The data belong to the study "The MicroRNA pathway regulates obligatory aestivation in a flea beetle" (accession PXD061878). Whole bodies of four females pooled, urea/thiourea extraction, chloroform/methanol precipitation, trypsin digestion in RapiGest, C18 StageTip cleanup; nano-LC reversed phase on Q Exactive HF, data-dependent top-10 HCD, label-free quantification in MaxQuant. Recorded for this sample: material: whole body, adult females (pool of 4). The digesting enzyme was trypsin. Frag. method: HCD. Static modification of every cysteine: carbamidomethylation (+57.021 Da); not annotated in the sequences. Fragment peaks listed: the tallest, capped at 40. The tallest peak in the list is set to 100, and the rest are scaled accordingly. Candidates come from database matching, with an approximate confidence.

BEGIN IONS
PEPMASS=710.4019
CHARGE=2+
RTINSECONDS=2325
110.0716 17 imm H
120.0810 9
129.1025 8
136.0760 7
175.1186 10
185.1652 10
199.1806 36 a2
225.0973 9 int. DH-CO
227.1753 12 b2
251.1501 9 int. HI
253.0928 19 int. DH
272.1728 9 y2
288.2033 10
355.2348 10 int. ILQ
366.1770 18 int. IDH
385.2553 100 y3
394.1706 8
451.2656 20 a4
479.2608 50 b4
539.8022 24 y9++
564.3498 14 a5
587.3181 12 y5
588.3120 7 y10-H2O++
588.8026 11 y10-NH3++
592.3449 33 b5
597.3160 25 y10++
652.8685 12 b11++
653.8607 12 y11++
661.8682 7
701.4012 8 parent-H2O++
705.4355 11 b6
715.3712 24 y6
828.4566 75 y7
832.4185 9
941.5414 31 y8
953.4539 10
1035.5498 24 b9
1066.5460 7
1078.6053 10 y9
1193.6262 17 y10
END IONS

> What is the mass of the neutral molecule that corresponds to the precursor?
1418.789 Da, where the mass equals 2 times (m/z − 1.00728).

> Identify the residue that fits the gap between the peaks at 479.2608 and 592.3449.
The match is leucine or isoleucine (L/I): gap 113.0841, residue mass 113.0841.

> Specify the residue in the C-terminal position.
That is proline (P).

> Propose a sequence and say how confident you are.
IIDHILQSDIRP (very strong, 99%)

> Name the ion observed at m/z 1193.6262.
m/z 1193.6262 corresponds to y10, i.e. the last 10 residues (DHILQSDIRP), charge 1+.

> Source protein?
Isopropylmalate dehydrogenase-like domain-containing protein (PSYICH_LOCUS4458, A0A9P0CR28), residues 375 to 386.

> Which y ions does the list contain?
y2, y3, y5, y6, y7, y8, y9, y10 and y11.